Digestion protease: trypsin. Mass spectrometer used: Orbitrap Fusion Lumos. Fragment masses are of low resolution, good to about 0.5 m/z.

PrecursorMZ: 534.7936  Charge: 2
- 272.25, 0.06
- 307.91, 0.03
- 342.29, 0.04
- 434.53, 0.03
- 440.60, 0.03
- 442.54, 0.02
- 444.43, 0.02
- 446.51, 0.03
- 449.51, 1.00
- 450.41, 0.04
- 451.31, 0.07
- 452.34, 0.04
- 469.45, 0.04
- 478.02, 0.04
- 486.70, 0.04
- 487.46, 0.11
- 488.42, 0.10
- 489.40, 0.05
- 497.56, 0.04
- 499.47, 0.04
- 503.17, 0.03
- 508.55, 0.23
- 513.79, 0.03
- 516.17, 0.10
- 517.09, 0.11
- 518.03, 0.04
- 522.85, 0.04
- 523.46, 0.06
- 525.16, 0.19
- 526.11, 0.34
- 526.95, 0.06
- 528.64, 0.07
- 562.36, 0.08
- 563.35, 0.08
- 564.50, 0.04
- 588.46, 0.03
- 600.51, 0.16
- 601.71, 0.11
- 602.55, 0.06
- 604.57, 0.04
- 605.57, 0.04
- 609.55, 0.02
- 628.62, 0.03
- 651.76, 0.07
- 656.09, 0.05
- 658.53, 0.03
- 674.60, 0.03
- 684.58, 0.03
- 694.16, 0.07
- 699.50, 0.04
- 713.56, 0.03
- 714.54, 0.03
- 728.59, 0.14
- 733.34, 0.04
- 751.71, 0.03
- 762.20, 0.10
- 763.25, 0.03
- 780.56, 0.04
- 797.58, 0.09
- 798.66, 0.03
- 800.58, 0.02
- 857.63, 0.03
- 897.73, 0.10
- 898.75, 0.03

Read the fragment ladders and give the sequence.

Precursor (2+) at m/z 534.7936: neutral mass 1067.573 Da.

y ions: C-terminus first, starting mass water plus a proton (19.018):
y2 272.25: +253.23 = tentatively P + R, order unknown
y4 499.47: +227.22 = tentatively A + R, or K/Q + V, or L/I + N, order unknown
y5 600.51: +101.04 = T
y6 713.56: +113.05 = L/I
y7 800.58: +87.02 = S
y8 897.73: +97.15 = P
Subtract the last y ion from the whole peptide (MH+): 170.85 = tentatively G + N, order unknown

b series, reading in from the N-terminus, initial value a proton (1.007):
b? 469.45: +468.44 = a gap, left open
b? 684.58: +215.13 = tentatively K/Q + S, or N + T, order unknown
b? 797.58: +113.00 = L/I
MH+ less water exceeds the last b ion by 252.99, corresponding to tentatively P + R, order unknown

Joining the ladders at b 684.58 and y 499.47: 114.46 = N

That gives (170.85 Da)PSLTNL(253.23 Da); these steps do not settle the rest. Leu and Ile weigh the same, so both are written L.

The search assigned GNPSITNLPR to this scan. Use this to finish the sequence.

The gap of 170.85 is GN, calculated 171.064.
The gap of 253.23 is PR, calculated 253.154.
Peptide mass: 1067.572 Da (calculated).

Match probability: 0.99
Peak identities: 272.25 -> y2, 499.47 -> y4, 600.51 -> y5, 713.56 -> y6, 800.58 -> y7, 897.73 -> y8, 449.51 -> y8++, 469.45 -> b5, 684.58 -> b7, 797.58 -> b8, 451.31 -> b5-H2O, 780.56 -> b8-NH3, 526.11 -> parent-H2O++, 798.66 -> b8 isotope, 898.75 -> y8 isotope